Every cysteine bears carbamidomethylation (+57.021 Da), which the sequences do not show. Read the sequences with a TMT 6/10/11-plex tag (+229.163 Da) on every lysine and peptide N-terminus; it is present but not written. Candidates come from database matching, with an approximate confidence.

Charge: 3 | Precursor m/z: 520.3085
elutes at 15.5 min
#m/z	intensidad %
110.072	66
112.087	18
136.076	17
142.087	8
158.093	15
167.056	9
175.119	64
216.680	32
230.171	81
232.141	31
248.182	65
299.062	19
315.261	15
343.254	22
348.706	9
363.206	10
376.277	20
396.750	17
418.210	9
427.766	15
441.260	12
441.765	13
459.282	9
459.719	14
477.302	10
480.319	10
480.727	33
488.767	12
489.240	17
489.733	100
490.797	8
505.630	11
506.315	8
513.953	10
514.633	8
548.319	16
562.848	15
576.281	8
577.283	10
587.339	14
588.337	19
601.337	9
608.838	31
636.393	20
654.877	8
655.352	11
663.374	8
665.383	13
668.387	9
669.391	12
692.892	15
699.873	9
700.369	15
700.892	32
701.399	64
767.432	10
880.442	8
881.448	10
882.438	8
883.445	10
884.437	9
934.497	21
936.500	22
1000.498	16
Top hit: IHTGEKPYR (confidence 80%) or IHTGERPYK (confidence 10%)
Another sequence also explains some of the peaks.
Precursor neutral mass: 1557.904 Da
Ion assignments (first sequence):
- 230.171: tag ion
- 110.072: Imm-H
- 175.119: y1
- 608.838: y8²⁺
- 343.254: b1
- 112.087: Imm-R-NH3
- 396.750: y4²⁺
- 136.076: Imm-Y
- 562.848: b6²⁺
- 158.093: y1-NH3
- 692.892: b8²⁺
- 315.261: a1
- 480.319: b2
- 767.432: b5
- 418.210: y3-NH3
- 514.633: precursor-NH3³⁺

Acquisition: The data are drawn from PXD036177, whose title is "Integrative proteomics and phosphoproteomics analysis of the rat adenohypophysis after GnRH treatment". The origin of the sample is Rattus norvegicus. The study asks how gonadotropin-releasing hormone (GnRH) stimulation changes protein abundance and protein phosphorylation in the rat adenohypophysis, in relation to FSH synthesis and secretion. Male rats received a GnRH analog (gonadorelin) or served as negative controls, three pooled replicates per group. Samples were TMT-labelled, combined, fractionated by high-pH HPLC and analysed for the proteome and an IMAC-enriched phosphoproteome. The sample: material: adenohypophysis; multiplexed conditions: negative control and GnRH (gonadorelin) treated. Protease for the digest: trypsin. Run on Q Exactive HF, fragmented with HCD.